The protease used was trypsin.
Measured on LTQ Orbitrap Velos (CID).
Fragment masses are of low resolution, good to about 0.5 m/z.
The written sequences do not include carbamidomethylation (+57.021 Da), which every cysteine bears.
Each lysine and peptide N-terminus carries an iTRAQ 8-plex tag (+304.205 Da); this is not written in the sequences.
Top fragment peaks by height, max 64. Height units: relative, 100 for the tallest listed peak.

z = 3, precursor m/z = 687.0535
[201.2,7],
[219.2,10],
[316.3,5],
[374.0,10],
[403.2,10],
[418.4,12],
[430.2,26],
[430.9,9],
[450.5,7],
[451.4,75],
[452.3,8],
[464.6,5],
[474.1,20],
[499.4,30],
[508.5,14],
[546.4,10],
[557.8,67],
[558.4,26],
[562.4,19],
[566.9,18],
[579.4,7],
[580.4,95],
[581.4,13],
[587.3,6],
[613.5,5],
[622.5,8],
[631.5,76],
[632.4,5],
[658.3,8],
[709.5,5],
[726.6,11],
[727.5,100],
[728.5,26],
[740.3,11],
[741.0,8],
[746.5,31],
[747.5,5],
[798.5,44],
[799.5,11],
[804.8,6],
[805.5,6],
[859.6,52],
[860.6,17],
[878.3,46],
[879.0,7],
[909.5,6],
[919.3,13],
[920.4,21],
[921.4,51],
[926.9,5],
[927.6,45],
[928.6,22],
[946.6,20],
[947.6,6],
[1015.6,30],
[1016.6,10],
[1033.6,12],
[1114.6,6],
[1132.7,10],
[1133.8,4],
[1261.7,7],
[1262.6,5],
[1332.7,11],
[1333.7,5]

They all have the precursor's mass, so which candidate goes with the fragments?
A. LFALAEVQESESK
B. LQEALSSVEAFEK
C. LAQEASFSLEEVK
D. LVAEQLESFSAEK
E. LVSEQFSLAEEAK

Option B. Matched b and y ion counts: 3 for A, 16 for B, 4 for C, 3 for D and 3 for E.

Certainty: very strong, 99%
Interpreted peaks: 374.0 = b4^2+, 418.4 = b1, 451.4 = y1, 452.3 = y1 isotope, 474.1 = b6^2+, 508.5 = b7-H2O^2+, 546.4 = b2, 557.8 = y7^2+ or b8-H2O^2+, 562.4 = y2-H2O, 566.9 = b8^2+, 580.4 = y2, 581.4 = y2 isotope, 622.5 = b9-H2O^2+, 631.5 = b9^2+, 709.5 = y3-H2O, 727.5 = y3, 740.3 = b11^2+, 746.5 = b4, 747.5 = b4 isotope, 798.5 = y4, 799.5 = y4 isotope, 804.8 = b12^2+, 859.6 = b5, 860.6 = b5 isotope, 909.5 = y5-H2O, 927.6 = y5, 946.6 = b6, 947.6 = b6 isotope, 1015.6 = b7-H2O, 1016.6 = b7-H2O isotope, 1033.6 = b7, 1114.6 = b8-H2O, 1132.7 = b8, 1133.8 = b8 isotope, 1261.7 = b9, 1262.6 = b9 isotope, 1332.7 = b10, 1333.7 = b10 isotope